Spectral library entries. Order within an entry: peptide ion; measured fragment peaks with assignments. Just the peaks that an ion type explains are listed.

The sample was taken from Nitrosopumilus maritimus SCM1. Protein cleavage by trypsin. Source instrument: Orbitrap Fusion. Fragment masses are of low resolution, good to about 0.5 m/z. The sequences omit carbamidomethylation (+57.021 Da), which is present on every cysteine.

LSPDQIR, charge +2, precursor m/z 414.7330
    157.15[13] <y1-H2O>
    173.20[35] <a2>
    175.20[46] <y1>
    183.16[62] <b2-H2O>
    201.17[90] <b2>
    288.26[8] <y2>
    314.72[91] <y5++>
    358.25[7] <y6++>
    531.35[70] <y4>
    532.33[16] <y4 isotope>
    628.41[100] <y5>
    629.39[33] <y5 isotope>
    715.41[18] <y6>
    716.42[8] <y6 isotope>
P(correct): 0.98